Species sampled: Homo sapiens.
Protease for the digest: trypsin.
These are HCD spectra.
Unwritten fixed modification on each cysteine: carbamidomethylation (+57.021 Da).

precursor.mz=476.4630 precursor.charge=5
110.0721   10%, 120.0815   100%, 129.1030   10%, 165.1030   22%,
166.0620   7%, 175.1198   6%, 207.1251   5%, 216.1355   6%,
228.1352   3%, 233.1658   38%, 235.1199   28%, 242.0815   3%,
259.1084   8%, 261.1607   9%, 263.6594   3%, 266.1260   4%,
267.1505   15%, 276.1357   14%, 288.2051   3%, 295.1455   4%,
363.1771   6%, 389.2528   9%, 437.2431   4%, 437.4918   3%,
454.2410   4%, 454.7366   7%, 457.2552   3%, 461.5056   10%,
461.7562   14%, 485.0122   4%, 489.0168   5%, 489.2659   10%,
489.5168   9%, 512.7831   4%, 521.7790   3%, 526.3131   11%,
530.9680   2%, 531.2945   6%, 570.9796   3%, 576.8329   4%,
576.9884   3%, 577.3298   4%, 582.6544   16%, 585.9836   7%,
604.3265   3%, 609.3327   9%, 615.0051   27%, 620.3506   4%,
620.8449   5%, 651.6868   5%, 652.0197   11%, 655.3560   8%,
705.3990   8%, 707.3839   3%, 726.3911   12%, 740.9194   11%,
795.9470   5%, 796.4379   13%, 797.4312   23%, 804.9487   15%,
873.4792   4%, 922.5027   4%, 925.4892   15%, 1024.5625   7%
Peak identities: 175.1198 = y1 +R, 288.2051 = y2 +L, 389.2528 = y3 +T, 526.3131 = y4 +H, 263.6594 = y4^2, 655.3560 = y5 +E, 726.3911 = y6 +A, 797.4312 = y7 +A, 925.4892 = y8 +Q, 1024.5625 = y9 +V, 512.7831 = y9^2, 576.8329 = y10^2 +K, 620.3506 = y11^2 +S, 705.3990 = y13^2 +GL, 740.9194 = y14^2 +A, 804.9487 = y15^2 +Q, 873.4792 = y16^2 +H, 582.6544 = y16^3, 615.0051 = y17^3 +P, 261.1607 = b2 +LF, 454.2410 = y8-H2O^2, 454.7366 = y8-NH3^2, 795.9470 = y15-H2O^2, 796.4379 = y15-NH3^2, 233.1658 = a2, 207.1251 = int(PH-CO), 216.1355 = int(SK), 228.1352 = int(VQ), 235.1199 = int(PH), 266.1260 = int(HQ), 267.1505 = int(FF-CO), 276.1357 = int(FQ), 295.1455 = int(FF), 363.1771 = int(QPH), 604.3265 = int(PHQAGL), 110.0721 = imm(H), 120.0815 = imm(F), 577.3298 = y10^2 M+1
Candidate sequences: {"LFFQPHQAGLSKVQAAEHTLR": "very strong"}
Mods: none; Chemical formula: C108H168N32O29; Monoisotopic mass: 2377.2655 Da; Error: +5.5 ppm; Bond coverage: 17 of 20; From protein: Ubiquitin-like modifier-activating enzyme 5 (UBA5, Q9GZZ9); Precursor neutral mass: 2377.279 Da; Order not fixed by the main ion series: L1-F2, F3-Q4, G9-L10